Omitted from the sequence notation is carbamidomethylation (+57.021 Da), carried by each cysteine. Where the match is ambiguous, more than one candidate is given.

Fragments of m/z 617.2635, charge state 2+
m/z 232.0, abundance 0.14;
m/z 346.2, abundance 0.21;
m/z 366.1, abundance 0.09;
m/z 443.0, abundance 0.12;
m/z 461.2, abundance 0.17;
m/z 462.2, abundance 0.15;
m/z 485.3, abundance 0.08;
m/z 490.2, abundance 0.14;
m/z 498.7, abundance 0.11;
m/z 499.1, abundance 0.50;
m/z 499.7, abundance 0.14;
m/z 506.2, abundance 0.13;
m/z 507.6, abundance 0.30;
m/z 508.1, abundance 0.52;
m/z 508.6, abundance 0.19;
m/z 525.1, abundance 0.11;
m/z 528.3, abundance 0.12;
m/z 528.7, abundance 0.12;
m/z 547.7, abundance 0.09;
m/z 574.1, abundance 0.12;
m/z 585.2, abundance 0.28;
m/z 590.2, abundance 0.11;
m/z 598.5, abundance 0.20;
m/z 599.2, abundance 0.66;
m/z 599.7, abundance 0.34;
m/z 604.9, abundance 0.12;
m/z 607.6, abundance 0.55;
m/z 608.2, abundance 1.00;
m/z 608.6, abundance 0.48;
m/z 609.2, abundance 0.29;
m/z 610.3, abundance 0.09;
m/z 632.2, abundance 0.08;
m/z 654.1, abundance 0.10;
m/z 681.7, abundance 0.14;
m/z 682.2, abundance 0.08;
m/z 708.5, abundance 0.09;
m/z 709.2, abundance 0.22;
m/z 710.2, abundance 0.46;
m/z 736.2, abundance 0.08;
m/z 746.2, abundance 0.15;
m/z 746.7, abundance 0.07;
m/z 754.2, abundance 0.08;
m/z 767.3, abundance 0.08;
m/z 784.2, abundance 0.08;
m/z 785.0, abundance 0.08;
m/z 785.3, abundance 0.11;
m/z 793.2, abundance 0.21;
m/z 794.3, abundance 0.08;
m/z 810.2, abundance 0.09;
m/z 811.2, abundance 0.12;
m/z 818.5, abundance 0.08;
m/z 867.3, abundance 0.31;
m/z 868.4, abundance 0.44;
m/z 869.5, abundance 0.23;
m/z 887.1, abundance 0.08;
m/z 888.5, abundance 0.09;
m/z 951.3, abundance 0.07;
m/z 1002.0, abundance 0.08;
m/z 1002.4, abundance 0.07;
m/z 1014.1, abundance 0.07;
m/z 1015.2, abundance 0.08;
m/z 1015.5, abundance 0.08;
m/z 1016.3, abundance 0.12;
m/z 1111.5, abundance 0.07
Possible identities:
1. AFM[+15.9949]GTTFDN[+0.9840]GR: 60%
2. other: 40%
Peak annotations: y2 = 232.0, b3 = 366.1, b5-18 = 506.2, y9^2 = 508.1, precursor-18^2 = 608.2, y6 = 710.2, b7-18 = 754.2, y7 = 811.2, y8 = 868.4, y8 iso1 = 869.5, b8 = 887.1, b9 = 1002.4, y9 = 1015.2

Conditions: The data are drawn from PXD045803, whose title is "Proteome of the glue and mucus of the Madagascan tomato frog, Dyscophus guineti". Source species: Dyscophus guineti. The study asks which proteins give the defensive skin glue of the tomato frog Dyscophus guineti its adhesive properties. Glue (dorsal skin adhesive secretion) and mucus (limb skin secretion) from three adult frogs were compared by label-free shotgun proteomics, searched against a dorsal skin transcriptome. Enzyme: trypsin. Instrument: Q Exactive. Expect fragment mass errors of up to 0.5 m/z.